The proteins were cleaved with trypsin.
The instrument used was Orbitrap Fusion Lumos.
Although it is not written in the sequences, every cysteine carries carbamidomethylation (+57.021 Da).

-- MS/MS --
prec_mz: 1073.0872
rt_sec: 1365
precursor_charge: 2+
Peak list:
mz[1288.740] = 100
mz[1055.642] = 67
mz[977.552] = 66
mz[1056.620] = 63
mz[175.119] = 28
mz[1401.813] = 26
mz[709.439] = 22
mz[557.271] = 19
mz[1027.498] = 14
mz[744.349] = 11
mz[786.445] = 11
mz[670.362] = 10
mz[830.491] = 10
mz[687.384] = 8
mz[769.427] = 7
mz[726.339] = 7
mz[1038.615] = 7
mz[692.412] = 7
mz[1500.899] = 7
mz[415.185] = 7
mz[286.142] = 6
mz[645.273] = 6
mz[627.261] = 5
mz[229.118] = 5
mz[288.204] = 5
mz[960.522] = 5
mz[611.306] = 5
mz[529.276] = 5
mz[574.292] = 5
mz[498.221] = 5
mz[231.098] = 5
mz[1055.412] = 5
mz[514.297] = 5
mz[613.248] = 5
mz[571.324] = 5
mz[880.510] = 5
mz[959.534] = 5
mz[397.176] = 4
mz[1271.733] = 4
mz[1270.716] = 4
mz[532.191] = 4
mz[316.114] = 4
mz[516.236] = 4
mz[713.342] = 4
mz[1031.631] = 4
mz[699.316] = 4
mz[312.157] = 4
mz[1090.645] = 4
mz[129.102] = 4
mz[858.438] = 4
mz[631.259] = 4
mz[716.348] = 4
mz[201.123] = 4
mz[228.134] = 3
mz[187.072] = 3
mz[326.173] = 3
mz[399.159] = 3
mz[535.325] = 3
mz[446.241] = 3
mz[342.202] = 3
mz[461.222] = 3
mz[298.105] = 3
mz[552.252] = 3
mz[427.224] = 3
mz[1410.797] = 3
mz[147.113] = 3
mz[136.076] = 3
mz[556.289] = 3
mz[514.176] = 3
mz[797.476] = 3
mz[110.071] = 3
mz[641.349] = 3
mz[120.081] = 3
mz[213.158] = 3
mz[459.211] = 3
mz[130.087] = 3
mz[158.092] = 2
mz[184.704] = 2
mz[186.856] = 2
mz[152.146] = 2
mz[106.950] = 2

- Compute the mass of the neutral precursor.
  The expression (m/z − 1.00728) × 2 evaluates to 2144.160 Da.

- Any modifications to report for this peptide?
  Nope.

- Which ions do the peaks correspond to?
  175.119 y1
288.204 y2
709.439 y6
880.510 y8
977.552 y9
1090.645 y10
1288.740 y12
1401.813 y13
1500.899 y14
229.118 b2
459.211 b4
516.236 b5
645.273 b6
744.349 b7
158.092 y1-NH3
692.412 y6-NH3
960.522 y9-NH3
1270.716 y12-H2O
1271.733 y12-NH3
312.157 b3-H2O
498.221 b5-H2O
627.261 b6-H2O
726.339 b7-H2O
201.123 a2
716.348 a7
187.072 internal EG
213.158 internal VL
228.134 internal NL
231.098 internal TE
286.142 internal GEV
298.105 internal EGE-H2O
316.114 internal EGE
342.202 internal EVL
415.185 internal EGEV
535.325 internal PPNLL

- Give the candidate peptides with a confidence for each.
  {"LDTEGEVLPTIPGNPPNLLR": "90%"}

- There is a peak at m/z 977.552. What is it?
  The peak at m/z 977.552 comes from y9, that is, the last 9 residues (PGNPPNLLR), charge 1+.

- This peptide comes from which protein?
  Oligopeptide ABC transporter, ATP-binding protein (VC_1094, Q9KT11), residues 260 to 279.